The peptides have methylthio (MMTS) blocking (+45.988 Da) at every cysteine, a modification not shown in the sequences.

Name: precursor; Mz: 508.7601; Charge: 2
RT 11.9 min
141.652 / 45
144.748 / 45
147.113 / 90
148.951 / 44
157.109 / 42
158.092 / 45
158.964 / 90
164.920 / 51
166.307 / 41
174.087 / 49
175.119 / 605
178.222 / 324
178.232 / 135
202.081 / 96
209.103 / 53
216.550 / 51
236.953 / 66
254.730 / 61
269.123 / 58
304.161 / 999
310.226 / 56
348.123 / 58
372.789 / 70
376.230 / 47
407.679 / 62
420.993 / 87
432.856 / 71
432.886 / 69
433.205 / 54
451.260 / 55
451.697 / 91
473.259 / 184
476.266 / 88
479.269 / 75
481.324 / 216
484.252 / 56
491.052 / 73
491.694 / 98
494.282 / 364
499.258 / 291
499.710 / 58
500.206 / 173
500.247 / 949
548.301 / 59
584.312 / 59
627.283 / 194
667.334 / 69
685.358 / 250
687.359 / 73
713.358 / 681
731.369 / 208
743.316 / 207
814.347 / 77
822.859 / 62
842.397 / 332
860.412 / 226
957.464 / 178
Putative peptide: REAVQEER 0.95
Modifications: none | Calculated monoisotopic mass: 1015.5047 Da | Precursor mass error: +1.0 ppm | Share of listed intensity explained: 50% | Cleavages seen: 5 of 7 | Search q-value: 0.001 | Neutral mass: 1015.506 Da
Explained peaks:
mz,ion
304.161,y2
500.247,precursor-NH3++
713.358,b6
175.119,y1
842.397,b7
685.358,a6
860.412,y7
731.369,y6
584.312,b5
269.123,b2-NH3
433.205,y3
158.092,y1-NH3
157.109,y1-H2O

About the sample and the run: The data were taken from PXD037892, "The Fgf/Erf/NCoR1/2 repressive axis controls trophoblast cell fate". Source organism: Mus musculus. Sample details: strain: TSGFP trophoblast stem cell line; material: trophoblast stem cells; genotype: Tbl1x-3xFlag overexpression; treatment: PD0325901; dose: 3 µM; extract: anti-FLAG co-immunoprecipitation of nuclear extract, on-bead digest; method: Orbitrap Fusion Lumos. The protease here was trypsin. The spectra were recorded with HCD fragmentation.